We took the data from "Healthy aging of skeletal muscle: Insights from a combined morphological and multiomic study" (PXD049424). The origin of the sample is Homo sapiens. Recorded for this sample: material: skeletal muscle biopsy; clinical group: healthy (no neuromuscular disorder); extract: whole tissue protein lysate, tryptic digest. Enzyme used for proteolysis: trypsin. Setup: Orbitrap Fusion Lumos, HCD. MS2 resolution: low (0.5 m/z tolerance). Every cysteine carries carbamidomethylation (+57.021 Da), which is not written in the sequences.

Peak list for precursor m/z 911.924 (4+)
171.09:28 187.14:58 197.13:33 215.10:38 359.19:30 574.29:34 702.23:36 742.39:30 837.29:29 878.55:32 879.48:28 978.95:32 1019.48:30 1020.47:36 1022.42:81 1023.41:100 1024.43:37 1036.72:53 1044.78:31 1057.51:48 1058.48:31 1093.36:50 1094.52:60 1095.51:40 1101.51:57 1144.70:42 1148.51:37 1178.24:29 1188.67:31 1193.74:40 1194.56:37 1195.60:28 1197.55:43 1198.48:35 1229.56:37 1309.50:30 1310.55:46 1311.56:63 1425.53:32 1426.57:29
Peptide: LTEDEVEKLMAGQEDSNGCINYEAFVKHIMSS (fairly high, 90%)
Monoisotopic mass: 3643.6480 Da
Matched intensity: 42%
Backbone bonds with an ion: 14 of 31
Organism: Homo sapiens
Measured neutral mass: 3643.667 Da
Order not fixed by the main ion series: E3-L9, G12-E14, S16-N17, G18-I20, A24-V26, H28-S32
Peak annotations: y(5)+ (574.29), y(6)+ (702.23), y(9)+ (1019.48), y(10)+ (1148.51), y(11)+ (1311.56), y(12)+ (1425.53), y(15)++ (878.55), y(17)++ (978.95), y(18)++ (1036.72), y(21)++ (1193.74), y(31)+++ (1178.24), b(2)+ (215.10), b(9)+ (1057.51), b(10)+ (1188.67), b(2)-H2O+ (197.13), a(2)+ (187.14), b(9)+ isotope (1058.48), y(12)+ isotope (1426.57)